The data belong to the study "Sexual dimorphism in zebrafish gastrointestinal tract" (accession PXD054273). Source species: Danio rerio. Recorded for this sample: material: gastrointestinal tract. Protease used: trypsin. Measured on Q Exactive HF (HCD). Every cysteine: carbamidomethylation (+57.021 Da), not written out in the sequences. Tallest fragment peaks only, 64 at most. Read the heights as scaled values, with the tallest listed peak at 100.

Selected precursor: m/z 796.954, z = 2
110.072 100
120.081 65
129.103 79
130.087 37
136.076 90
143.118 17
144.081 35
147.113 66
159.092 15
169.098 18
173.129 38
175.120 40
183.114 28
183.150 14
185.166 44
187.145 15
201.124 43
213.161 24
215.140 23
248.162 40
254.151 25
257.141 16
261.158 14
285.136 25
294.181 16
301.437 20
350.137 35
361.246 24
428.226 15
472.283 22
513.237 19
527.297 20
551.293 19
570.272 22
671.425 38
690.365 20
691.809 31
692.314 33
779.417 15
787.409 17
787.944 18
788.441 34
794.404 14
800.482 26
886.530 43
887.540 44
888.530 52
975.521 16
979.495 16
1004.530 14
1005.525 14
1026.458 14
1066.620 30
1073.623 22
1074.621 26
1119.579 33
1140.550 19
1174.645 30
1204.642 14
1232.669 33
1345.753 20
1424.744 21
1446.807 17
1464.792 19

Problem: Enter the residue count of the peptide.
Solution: Number of residues: 16.

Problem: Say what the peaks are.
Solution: Imm-Y at 136.076, y1-H2O at 129.103, y1 at 147.113, y9-NH3 iso1 at 887.540, y9-NH3 at 886.530, y2 at 248.162, y1-NH3 at 130.087, precursor-NH3²⁺ at 788.441, b13 at 1232.669, b12 at 1119.579, y10 at 1066.620, y3 at 361.246, b7 at 690.365, b14 at 1345.753, b6 at 527.297, b12-H2O²⁺ at 551.293, b2-NH3 at 169.098, precursor-H2O²⁺ at 787.944, b15 at 1446.807, b10 at 975.521, b5 at 428.226

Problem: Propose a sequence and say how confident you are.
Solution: KGGGQVYATLSGLLTK - almost certain, 99%

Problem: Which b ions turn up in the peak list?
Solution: b5, b6, b7, b10, b12, b13, b14 and b15.